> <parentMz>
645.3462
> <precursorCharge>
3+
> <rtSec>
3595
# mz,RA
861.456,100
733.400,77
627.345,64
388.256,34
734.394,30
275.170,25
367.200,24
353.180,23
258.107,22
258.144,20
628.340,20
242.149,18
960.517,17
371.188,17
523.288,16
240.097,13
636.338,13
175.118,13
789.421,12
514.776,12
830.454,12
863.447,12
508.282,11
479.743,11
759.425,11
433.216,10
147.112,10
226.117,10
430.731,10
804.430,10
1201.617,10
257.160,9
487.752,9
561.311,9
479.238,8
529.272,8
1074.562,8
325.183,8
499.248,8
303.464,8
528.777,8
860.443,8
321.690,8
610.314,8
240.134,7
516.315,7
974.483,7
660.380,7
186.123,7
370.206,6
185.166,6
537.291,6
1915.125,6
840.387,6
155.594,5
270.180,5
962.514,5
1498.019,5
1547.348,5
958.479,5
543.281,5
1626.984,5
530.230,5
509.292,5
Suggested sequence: REFKVEANVGAPQVAYR [near certain, 99%]
Precursor error: -0.1 ppm; Bond coverage: 12 of 16; Observed mass: 1933.017 Da; Stretches of unproven order: R1-F3, V14-Y16
Annotated peaks: 175.12: y1, 226.12: int(PQ), 321.69: b5-H2O^2, 325.18: int(PQV), 367.20: y6^2, 430.73: b7^2, 433.22: b3, 479.24: b8-NH3^2, 487.75: b8^2, 508.28: y4, 528.78: b9-NH3^2, 529.27: y10-NH3^2, 537.29: b9^2, 561.31: b4, 636.34: y5, 660.38: b5, 733.40: y6, 789.42: b6, 804.43: y7, 860.44: b7, 861.46: y8, 960.52: y9, 974.48: b8, 1074.56: y10, 1201.62: b11

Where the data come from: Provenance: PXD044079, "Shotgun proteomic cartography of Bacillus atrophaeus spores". Species of origin: Bacillus atrophaeus ATCC 9372. Experimental condition: strain: ATCC 9372; material: spores; extract: SDS-PAGE single band, trypsin digest. Digest: trypsin. The instrument in this experiment was Q Exactive HF.